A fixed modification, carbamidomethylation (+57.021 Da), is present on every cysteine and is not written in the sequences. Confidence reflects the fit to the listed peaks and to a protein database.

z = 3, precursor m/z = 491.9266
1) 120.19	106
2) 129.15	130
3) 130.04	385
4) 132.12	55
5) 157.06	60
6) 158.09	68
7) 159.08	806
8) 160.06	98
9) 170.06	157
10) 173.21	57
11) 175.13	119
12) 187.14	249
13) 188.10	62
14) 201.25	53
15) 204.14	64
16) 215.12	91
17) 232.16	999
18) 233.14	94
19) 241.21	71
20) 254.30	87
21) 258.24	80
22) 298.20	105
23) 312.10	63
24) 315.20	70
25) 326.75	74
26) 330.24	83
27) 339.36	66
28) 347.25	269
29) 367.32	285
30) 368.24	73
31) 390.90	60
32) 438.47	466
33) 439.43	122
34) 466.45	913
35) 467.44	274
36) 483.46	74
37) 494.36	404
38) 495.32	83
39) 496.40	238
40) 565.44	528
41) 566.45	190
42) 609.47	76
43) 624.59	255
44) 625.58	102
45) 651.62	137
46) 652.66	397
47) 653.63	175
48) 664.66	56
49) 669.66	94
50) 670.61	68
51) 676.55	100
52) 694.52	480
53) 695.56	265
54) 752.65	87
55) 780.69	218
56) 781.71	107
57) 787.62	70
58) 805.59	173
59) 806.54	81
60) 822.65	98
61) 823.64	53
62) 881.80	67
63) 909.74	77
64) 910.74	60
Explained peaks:
m/z 175.13: y1
m/z 232.16: y2
m/z 347.25: y3
m/z 494.36: y4
m/z 565.44: y5
m/z 694.52: y6
m/z 822.65: y7
m/z 254.30: b2
m/z 367.32: b3
m/z 466.45: b4
m/z 652.66: b5
m/z 326.75: b5 2+
m/z 780.69: b6
m/z 390.90: b6 2+
m/z 909.74: b7
m/z 330.24: y3-NH3
m/z 129.15: a1
m/z 438.47: a4
m/z 120.19: imm. F
m/z 159.08: imm. W
m/z 368.24: b3 iso1
m/z 467.44: b4 iso1
m/z 495.32: y4 iso1
m/z 566.45: y5 iso1
m/z 653.63: b5 iso1
m/z 695.56: y6 iso1
m/z 781.71: b6 iso1
m/z 823.64: y7 iso1
Matches:
1. RPIVWQEAFDGR: confident
Chemical formula: C67H100N20O18
Theoretical neutral mass: 1472.7524 Da
Error: +3.7 ppm
Share of listed intensity explained: 67%
Bond coverage: 10 of 11
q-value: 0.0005
Residues the ladder does not order: R1-P2

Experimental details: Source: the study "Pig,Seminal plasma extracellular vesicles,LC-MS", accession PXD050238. Organism of origin: Sus scrofa domesticus. The sample: strain: Yorkshire; material: seminal plasma extracellular vesicles; extract: ultracentrifugation-isolated vesicles, urea lysis, FASP trypsin digest. Cleaved with trypsin. Acquisition details: instrument Orbitrap Fusion, fragmentation HCD. Expect fragment mass errors of up to 0.5 m/z.